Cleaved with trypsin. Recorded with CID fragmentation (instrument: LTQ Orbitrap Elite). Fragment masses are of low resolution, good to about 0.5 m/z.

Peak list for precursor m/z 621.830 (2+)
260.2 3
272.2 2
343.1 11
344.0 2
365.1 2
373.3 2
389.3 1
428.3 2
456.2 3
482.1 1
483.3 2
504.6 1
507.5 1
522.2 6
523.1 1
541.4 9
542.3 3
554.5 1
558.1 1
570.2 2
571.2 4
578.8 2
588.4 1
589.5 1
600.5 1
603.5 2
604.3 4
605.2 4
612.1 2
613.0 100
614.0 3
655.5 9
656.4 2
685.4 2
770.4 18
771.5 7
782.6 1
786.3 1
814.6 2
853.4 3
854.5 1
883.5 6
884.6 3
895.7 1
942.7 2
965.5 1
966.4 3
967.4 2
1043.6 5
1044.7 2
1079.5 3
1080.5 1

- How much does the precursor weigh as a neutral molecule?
  1241.645 Da, found by subtracting 1.00728 from the m/z and multiplying the difference by 2.

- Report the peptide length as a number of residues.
  Length: 11 residues.

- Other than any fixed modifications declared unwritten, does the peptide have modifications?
  Yep: carbamidomethylation on C3.

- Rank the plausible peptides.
  QAC[+57.0215]LDNPALLK (99%)

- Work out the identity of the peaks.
  - 260.2: y2
- 343.1: b3-NH3
- 373.3: y3
- 456.2: b4-NH3
- 522.2: y9++
- 541.4: y5
- 542.3: y5 isotope
- 570.2: b5-H2O
- 571.2: b5-NH3
- 613.0: precursor-H2O++
- 655.5: y6
- 656.4: y6 isotope
- 685.4: b6-NH3
- 770.4: y7
- 771.5: y7 isotope
- 853.4: b8-NH3
- 854.5: b8-NH3 isotope
- 883.5: y8
- 884.6: y8 isotope
- 966.4: b9-NH3
- 967.4: b9-NH3 isotope
- 1043.6: y9
- 1044.7: y9 isotope
- 1079.5: b10-NH3
- 1080.5: b10-NH3 isotope

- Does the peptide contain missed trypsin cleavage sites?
  Count: 0.

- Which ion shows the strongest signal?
  You are looking at precursor-H2O++ at m/z 613.0, which corresponds to the whole peptide after loss of water.

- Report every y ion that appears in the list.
  y2, y3, y5, y6, y7, y8 and y9.